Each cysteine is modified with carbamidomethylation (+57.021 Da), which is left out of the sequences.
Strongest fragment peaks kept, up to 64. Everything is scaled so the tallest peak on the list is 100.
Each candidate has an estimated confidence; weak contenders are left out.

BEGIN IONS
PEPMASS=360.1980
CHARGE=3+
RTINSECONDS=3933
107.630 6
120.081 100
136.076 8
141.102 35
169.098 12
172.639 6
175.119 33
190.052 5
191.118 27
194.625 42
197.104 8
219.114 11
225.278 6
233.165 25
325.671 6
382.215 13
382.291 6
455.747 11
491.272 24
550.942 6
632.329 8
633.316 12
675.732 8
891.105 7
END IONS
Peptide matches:
1. PAFIFDGRR | very strong, 99%
Molecular formula: C50H75N15O12
Theoretical neutral mass: 1077.5720 Da
Precursor error: +0.2 ppm
Share of listed intensity explained: 78%
Bond coverage: 6 of 8
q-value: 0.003
Matched peaks:
y1	175.119
y3 2+	194.625
y5 2+	325.671
y6 2+	382.215
y7 2+	455.747
y8 2+	491.272
b2	169.098
y5-H2O	632.329
y5-NH3	633.316
a2	141.102
AF-CO internal	191.118
AF internal	219.114
F immonium	120.081

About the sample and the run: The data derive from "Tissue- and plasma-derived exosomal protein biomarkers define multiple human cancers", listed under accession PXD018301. Species listed for the study: Homo sapiens and Mus musculus. Conditions of this sample: material: exosomes from cell culture supernatant; extract: sequential ultracentrifugation, tryptic digest. Digestion protease: trypsin. Spectra were acquired by HCD fragmentation.